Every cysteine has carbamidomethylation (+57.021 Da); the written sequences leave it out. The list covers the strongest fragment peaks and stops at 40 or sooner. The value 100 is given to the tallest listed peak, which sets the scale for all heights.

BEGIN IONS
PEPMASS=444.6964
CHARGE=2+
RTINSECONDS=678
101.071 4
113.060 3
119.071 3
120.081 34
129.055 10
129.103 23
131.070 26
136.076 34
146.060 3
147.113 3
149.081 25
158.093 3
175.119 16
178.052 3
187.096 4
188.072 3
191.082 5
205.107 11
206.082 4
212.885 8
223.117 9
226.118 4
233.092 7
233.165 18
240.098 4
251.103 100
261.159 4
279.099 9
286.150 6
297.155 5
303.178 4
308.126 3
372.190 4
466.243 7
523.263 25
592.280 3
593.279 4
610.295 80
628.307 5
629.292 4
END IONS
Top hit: DYSGYQR
Estimated probability: 99%
Modifications: none
Elemental formula: C38H53N11O14
Mass error: +1.0 ppm
Share of listed intensity explained: 55%
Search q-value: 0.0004
Protein's organism: Homo sapiens
Neutral mass: 887.378 Da
Order taken from the database: D1-Y2
Peak identities:
251.103 a2+
610.295 y5+
136.076 imm Y
523.263 y4+
175.119 y1+
279.099 b2+
466.243 y3+
286.150 y2-NH3+
101.071 imm Q
303.178 y2+
308.126 internal-YSG
158.093 y1-NH3+
592.280 y5-H2O+

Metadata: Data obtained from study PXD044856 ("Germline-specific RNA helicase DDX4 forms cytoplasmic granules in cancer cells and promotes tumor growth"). Origin (species): Homo sapiens. Immunoprecipitation with anti-DDX4 or control IgG; peptides separated on a 15 cm C18 nano-column with a 40 min gradient on Easy-nLC1200 coupled to Q Exactive HF, data-dependent top-10 HCD. Experimental condition: treatment: anti-DDX4 immunoprecipitation; extract: immunoprecipitate. The digest was prepared with trypsin. Fragmentation by HCD.